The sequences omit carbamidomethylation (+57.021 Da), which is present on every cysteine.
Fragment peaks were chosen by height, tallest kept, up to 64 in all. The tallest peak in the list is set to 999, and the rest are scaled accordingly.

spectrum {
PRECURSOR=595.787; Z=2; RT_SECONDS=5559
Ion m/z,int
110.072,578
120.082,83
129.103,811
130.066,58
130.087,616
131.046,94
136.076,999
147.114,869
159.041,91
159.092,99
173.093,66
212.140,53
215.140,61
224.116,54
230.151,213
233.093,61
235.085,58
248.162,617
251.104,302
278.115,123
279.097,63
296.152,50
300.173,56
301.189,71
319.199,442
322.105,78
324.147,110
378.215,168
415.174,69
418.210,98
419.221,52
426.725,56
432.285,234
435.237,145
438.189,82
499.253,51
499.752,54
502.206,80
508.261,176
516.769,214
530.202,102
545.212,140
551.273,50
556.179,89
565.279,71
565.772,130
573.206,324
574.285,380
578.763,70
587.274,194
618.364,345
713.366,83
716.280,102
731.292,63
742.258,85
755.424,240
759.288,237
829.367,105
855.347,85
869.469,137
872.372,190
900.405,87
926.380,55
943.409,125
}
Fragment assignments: y1 147.114, y2 248.162, y3 319.199, y4 432.285, y5 618.364, y6 755.424, y6++ 378.215, y7 869.469, y7++ 435.237, y8++ 516.769, b1 159.041, b2 322.105, b4 573.206, b5 759.288, b6 872.372, b7 943.409, y1-H2O 129.103, y1-NH3 130.087, y2-H2O 230.151, y3-H2O 301.189, y7-NH3++ 426.725, y8-NH3++ 508.261, b4-NH3 556.179, b5-NH3 742.258, b6-NH3 855.347, b7-NH3 926.380, a1 131.046, a4 545.212, a5 731.292, precursor-NH3++ 587.274, internal AT 173.093, internal YN 278.115, internal HW-CO 296.152, internal WL 300.173, internal HW 324.147, internal YNH 415.174, internal NHW 438.189, internal NHWL 551.273, imm H 110.072, imm Y 136.076, imm W 159.092
Likeliest peptide: [Carbamyl]-DYNHWLATK
Conf.: 99%
Modifications: carbamylation on the N-terminus | Explained intensity: 81%

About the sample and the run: Species sampled: Homo sapiens. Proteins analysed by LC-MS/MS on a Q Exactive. Experimental condition: method: Q Exactive, LC-MS/MS. The sample was digested using trypsin. Fragmentation by HCD.